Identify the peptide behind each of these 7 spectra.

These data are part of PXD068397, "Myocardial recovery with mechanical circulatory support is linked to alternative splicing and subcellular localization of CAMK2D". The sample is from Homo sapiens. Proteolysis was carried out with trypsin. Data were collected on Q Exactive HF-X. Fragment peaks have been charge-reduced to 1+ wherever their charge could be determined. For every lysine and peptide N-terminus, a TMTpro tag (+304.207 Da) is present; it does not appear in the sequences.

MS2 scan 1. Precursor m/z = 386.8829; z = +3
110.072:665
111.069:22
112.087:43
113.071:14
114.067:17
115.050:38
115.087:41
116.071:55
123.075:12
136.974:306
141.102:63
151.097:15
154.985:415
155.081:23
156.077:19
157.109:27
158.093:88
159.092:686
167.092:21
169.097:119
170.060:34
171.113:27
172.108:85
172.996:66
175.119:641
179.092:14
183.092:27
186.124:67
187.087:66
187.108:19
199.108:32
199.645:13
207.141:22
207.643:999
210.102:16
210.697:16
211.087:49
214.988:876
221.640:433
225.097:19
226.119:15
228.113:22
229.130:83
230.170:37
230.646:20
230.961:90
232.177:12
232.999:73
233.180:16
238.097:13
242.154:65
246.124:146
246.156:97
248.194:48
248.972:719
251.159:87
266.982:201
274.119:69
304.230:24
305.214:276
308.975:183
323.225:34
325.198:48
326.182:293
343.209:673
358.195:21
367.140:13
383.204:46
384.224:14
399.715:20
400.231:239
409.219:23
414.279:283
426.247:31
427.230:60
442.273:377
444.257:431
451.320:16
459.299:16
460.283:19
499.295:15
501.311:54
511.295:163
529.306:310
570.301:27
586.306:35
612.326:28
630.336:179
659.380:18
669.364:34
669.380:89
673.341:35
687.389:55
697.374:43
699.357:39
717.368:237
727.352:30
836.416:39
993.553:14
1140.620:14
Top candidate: HSWTPAR
Confidence: 0.99
Not ruled out: none
Formula: C46[13C]7H80N14[15N]2O13; Calculated monoisotopic mass: 1157.6266 Da; Precursor mass error: +0.2 ppm; Bond coverage: 6 of 6; Order not shown by the fragments: none
Ion assignments: imm(W) (159.092) | y3 (343.209) | imm(H) (110.072) | y1 (175.119) | b1^2 (221.640) | y4 (444.257) | b1 (442.273) | b2 (529.306) | y3-17 (326.182) | a1 (414.279) | whole tag (305.214) | y6 (717.368) | y5 (630.336) | b2-18 (511.295) | SW-28 internal (246.124) | PA internal (169.097) | y2 (246.156) | y1-17 (158.093) | y3^2 (172.108) | y2-17 (229.130) | SW internal (274.119) | PA-28 internal (141.102) | y4-17 (427.230) | a3 (687.389) | a2 (501.311) | y3-18 (325.198) | b3-18 (697.374) | imm(R-17) (112.087) | y6-18 (699.357) | TP internal (199.108) | y4-18 (426.247) | y5-18 (612.326) | y1-18 (157.109) | TP-28 internal (171.113) | b3^2 (358.195) | b4-18^2 (399.715)

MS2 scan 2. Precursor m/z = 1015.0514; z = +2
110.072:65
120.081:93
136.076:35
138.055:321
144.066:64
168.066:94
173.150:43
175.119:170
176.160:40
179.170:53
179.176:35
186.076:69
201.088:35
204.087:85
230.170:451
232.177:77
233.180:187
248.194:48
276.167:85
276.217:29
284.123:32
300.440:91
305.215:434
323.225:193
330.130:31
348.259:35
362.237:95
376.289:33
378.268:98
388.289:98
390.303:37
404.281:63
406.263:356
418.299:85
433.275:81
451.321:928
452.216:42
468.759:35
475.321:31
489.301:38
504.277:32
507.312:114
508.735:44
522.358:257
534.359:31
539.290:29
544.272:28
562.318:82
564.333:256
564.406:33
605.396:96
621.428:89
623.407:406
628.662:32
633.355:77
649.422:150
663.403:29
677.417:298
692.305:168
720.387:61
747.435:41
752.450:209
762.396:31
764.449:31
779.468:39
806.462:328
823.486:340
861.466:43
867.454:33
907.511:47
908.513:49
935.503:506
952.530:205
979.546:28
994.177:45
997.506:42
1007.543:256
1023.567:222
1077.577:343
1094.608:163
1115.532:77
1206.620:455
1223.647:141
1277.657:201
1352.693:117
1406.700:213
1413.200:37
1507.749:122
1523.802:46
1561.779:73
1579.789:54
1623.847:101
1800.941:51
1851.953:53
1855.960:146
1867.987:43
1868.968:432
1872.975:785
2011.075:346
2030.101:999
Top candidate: TTGLEEAAEAETAK
Confidence: 0.99
Not ruled out: none
Formula: C74[13C]14H147N17[15N]4O32; Calculated monoisotopic mass: 2028.0872 Da; Precursor mass error: +0.5 ppm; Bond coverage: 13 of 13; Order not shown by the fragments: none
Ion assignments: y1 (451.321) | b6 (935.503) | b9 (1206.620) | whole tag (305.215) | y3 (623.407) | b1 (406.263) | b8 (1077.577) | y5 (823.486) | b5 (806.462) | b4 (677.417) | y2 (522.358) | b3 (564.333) | y7 (1023.567) | b11 (1406.700) | y4 (752.450) | y6 (952.530) | b10 (1277.657) | y8 (1094.608) | a4 (649.422) | y9 (1223.647) | b12 (1507.749) | y10 (1352.693) | b2 (507.312) | y13 (1623.847) | a1 (378.268) | y3-18 (605.396) | a6 M+1 (908.513) | a6 (907.511) | b2-18 (489.301) | EA internal (201.088) | EEA internal (330.130) | y8-17^2 (539.290)

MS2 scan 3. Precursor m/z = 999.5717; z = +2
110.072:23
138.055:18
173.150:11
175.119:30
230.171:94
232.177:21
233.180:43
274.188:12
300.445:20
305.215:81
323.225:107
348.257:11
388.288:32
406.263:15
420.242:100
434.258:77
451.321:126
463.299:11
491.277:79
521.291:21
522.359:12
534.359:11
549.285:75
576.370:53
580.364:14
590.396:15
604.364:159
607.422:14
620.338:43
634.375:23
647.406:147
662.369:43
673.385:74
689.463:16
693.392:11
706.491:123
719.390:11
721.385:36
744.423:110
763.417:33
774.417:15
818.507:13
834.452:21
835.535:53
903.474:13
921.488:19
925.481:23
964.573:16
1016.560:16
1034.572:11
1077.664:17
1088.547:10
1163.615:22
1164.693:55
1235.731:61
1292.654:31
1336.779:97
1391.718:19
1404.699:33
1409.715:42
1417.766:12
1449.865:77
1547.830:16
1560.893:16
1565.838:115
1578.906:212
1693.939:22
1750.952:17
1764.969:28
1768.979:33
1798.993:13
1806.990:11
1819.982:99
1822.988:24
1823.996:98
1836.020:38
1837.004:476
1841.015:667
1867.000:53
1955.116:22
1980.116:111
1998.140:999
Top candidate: DELTASLEEVRK
Confidence: 0.99
Not ruled out: none
Formula: C74[13C]14H150N18[15N]4O29; Calculated monoisotopic mass: 1997.1290 Da; Precursor mass error: -0.1 ppm; Bond coverage: 11 of 11; Order not shown by the fragments: none
Ion assignments: parent (1998.140) | y11 (1578.906) | y1 (451.321) | y3 (706.491) | b1 (420.242) | y9 (1336.779) | whole tag (305.215) | y10 (1449.865) | b2 (549.285) | y8 (1235.731) | y7 (1164.693) | y4 (835.535) | b3 (662.369) | b4 (763.417) | b9 (1292.654) | a3 (634.375) | b8 (1163.615) | b5 (834.452) | a2 (521.291) | b6 (921.488) | b10 (1391.718) | y6 (1077.664) | y5 (964.573) | b11 (1547.830) | y11-18 (1560.893) | y3-17 (689.463) | b7-18 (1016.560) | b11^2 (774.417) | y2-17 (590.396) | y2 (607.422) | b6-18 (903.474) | y4-17 (818.507) | b7 (1034.572)

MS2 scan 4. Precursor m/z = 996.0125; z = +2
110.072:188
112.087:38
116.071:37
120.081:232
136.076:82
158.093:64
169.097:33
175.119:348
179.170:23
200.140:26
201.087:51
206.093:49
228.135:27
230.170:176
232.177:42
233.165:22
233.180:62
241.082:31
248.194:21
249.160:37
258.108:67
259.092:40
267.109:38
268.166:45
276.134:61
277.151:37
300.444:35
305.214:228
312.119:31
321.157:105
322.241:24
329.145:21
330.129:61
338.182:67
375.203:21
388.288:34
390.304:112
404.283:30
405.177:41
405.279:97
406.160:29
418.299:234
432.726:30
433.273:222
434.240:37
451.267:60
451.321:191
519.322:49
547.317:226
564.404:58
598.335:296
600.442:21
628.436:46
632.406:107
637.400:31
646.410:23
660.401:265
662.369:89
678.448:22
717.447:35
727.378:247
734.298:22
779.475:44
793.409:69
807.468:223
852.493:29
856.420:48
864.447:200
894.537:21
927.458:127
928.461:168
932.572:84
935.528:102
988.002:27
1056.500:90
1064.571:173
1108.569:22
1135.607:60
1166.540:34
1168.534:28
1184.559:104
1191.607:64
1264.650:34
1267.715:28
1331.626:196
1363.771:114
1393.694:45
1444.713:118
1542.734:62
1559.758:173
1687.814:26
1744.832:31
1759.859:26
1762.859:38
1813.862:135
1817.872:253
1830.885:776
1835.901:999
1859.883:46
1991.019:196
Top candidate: QNLFQEAEEFLYR
Confidence: 0.99
Not ruled out: none
Formula: C85[13C]7H136N20[15N]2O27; Calculated monoisotopic mass: 1990.0121 Da; Precursor mass error: -0.8 ppm; Bond coverage: 12 of 12; Order not shown by the fragments: none
Ion assignments: y1 (175.119) | y4 (598.335) | b3 (660.401) | y5 (727.378) | imm(F) (120.081) | whole tag (305.214) | b2 (547.317) | b4 (807.468) | b1 (433.273) | y10 (1331.626) | parent (1991.019) | b6 (1064.571) | y7 (927.458) | y11 (1444.713) | a3 (632.406) | y2-17 (321.157) | y9 (1184.559) | b5 (935.528) | a1 (405.279) | y8 (1056.500) | imm(Y) (136.076) | y2 (338.182) | y1-17 (158.093) | EAE internal (330.129) | b7 (1135.607) | y3 (451.267) | a2 (519.322) | y6 (856.420) | b9 (1393.694) | a4 (779.475) | FQE internal (405.177) | imm(R-17) (112.087) | y3-17 (434.240) | y9-18 (1166.540) | b8 (1264.650) | EAE-18 internal (312.119) | EEF internal (406.160) | QEA internal (329.145) | NLF internal (375.203)

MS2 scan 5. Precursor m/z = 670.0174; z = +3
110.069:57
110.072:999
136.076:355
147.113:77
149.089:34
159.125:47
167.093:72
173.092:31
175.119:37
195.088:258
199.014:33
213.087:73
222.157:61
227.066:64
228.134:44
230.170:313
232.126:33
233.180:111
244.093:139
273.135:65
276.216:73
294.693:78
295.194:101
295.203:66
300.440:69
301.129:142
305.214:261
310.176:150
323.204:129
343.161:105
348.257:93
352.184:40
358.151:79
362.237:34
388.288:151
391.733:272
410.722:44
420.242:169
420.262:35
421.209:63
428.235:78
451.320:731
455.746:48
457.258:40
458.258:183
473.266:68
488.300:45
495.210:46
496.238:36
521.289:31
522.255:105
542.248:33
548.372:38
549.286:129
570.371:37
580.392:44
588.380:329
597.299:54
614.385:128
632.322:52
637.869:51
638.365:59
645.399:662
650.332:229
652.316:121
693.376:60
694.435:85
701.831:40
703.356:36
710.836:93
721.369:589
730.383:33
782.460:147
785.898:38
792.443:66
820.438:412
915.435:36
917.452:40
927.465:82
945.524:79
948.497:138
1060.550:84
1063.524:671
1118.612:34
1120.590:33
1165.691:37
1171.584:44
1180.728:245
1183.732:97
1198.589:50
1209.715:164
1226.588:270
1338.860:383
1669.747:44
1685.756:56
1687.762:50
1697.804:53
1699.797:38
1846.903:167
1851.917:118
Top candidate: DETAVQDYHGHK
Confidence: 0.99
Not ruled out: none
Formula: C75[13C]14H136N20[15N]4O28; Calculated monoisotopic mass: 2007.0307 Da; Precursor mass error: -0.2 ppm; Bond coverage: 11 of 11; Order not shown by the fragments: none
Ion assignments: imm(H) (110.072) | y1 (451.320) | b7 (1063.524) | y3 (645.399) | b4 (721.369) | b5 (820.438) | imm(Y) (136.076) | y2 (588.380) | y4^2 (391.733) | b8 (1226.588) | whole tag (305.214) | HG internal (195.088) | b3 (650.332) | b1 (420.242) | y4 (782.460) | YH internal (301.129) | QD internal (244.093) | b6 (948.497) | b2 (549.286) | y3^2 (323.204) | VQD internal (343.161) | b10^2 (710.836) | y6 (1060.550) | YHG internal (358.151) | y5 (945.524) | y2^2 (294.693) | HG-28 internal (167.093) | y5^2 (473.266) | a5 (792.443) | YH-28 internal (273.135) | a4 (693.376) | b3-18 (632.322) | a8 (1198.589) | YHGH internal (495.210) | y7-17 (1171.584) | VQ internal (228.134) | b10-18^2 (701.831) | y11-18^2 (785.898) | y2-18 (570.371) | b4-18 (703.356) | y10^2 (730.383) | TA internal (173.092) | a2 (521.289)

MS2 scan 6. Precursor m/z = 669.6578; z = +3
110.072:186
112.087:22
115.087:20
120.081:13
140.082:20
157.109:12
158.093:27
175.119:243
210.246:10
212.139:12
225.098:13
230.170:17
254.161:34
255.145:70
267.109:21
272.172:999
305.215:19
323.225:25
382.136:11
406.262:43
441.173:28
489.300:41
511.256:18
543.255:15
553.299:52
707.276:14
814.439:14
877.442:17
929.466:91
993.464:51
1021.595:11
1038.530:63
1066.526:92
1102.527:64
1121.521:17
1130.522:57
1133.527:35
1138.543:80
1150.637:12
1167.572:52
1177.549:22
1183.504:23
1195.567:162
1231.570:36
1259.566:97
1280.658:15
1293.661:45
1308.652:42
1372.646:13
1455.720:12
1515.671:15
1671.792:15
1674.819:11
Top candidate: TM[Oxidation]PGGNDHEIFTDPR
Confidence: 0.99
Not ruled out: none
Formula: C79[13C]7H132N22[15N]2O29S; Calculated monoisotopic mass: 2005.9488 Da; Precursor mass error: +1.4 ppm; Bond coverage: 8 of 14; Order not shown by the fragments: P3-D7, F11-D13
Ion assignments: y2 (272.172) | y1 (175.119) | imm(H) (110.072) | b9-64 (1195.567) | b9 (1259.566) | b8-64 (1066.526) | b7-64 (929.466) | y2-17 (255.145) | a8 (1102.527) | b8 (1130.522) | b2 (553.299) | b7 (993.464) | b1 (406.262) | b10-64 (1308.652) | b2-64 (489.300) | a9 (1231.570) | y2-18 (254.161) | PGGND internal (441.173) | y1-17 (158.093) | imm(R-17) (112.087) | HE internal (267.109) | whole tag (305.215) | y7 (877.442) | b13-64 (1671.792) | b6-64 (814.439) | imm(F) (120.081) | b10 (1372.646) | y1-18 (157.109) | b11-64 (1455.720) | DHE internal (382.136)

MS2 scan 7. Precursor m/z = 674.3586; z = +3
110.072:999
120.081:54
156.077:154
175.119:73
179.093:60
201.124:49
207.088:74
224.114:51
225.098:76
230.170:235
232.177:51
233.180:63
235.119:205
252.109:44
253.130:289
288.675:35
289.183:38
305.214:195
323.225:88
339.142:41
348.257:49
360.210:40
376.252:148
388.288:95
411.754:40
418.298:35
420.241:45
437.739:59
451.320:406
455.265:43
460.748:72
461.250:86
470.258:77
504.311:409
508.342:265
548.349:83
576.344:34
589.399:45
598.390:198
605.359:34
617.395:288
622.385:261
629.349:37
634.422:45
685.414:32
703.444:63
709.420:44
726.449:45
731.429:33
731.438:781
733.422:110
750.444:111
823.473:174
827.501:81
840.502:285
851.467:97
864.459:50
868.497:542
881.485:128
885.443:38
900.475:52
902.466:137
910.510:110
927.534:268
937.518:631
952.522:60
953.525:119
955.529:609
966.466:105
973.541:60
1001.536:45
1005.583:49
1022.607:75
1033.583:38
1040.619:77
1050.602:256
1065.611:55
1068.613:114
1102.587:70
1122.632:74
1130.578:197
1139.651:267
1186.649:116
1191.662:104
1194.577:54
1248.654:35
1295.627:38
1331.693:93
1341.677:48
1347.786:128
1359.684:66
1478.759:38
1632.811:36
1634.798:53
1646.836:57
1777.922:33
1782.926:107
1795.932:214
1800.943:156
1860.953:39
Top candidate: RDM[Oxidation]NEVETQFK
Confidence: 0.90
Not ruled out: none
Formula: C74[13C]14H143N19[15N]4O28S; Calculated monoisotopic mass: 2020.0545 Da; Precursor mass error: -0.2 ppm; Bond coverage: 6 of 10; Order not shown by the fragments: R1-D2, M3-E5, V6-E7
Ion assignments: y1 (451.320) | y2 (598.390) | b7-64 (1130.578) | whole tag (305.214) | b5-64 (902.466) | b5 (966.466) | a2 (548.349) | y4 (827.501) | y5-17^2 (470.258) | b9-64 (1359.684) | b7 (1194.577) | imm(F) (120.081) | b6-64 (1001.536) | y3 (726.449) | y3-17 (709.420) | b8 (1295.627) | b2^2 (288.675) | b2 (576.344)